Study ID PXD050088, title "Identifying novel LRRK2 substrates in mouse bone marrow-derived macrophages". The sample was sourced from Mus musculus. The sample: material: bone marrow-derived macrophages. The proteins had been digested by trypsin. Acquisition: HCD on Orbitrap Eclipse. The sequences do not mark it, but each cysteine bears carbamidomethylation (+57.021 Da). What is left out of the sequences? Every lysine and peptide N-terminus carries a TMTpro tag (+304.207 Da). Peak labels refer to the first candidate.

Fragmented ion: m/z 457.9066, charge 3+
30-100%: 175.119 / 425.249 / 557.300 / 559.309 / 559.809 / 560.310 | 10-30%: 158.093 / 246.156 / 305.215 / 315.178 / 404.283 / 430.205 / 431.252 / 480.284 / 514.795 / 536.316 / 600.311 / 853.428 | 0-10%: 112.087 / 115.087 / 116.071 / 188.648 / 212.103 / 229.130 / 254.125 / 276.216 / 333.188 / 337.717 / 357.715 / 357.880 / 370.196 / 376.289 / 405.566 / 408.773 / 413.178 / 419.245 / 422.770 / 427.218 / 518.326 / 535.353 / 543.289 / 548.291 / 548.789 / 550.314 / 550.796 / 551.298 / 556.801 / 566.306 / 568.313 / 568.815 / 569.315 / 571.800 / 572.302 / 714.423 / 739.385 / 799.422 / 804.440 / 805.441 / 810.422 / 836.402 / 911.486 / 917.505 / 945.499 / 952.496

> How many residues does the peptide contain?
9 amino acid residues.

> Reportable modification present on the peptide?
Yes, it is modified: phosphorylation on S7.

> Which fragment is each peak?
y1 = 175.119, y2 = 246.156, b1 = 404.283, b2 = 518.326, b3^2+ = 337.717, b5^2+ = 422.770, b6^2+ = 480.284, y1-NH3 = 158.093, y2-NH3 = 229.130, y3-H3PO4 = 315.178, y4-H3PO4 = 430.205, y5-H3PO4 = 543.289, y6-H3PO4 = 600.311, b4-NH3 = 714.423, b4-NH3^2+ = 357.715, b7-H3PO4^2+ = 514.795, b8-H3PO4^2+ = 550.314, a1 = 376.289, parent-H3PO4^3+ = 425.249, immonium R-NH3 = 112.087, intact tag = 305.215

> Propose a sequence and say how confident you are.
VNRGLDS[Phospho]AR
Estimated confidence: 99%
Other possibilities: -

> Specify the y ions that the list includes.
y1 and y2.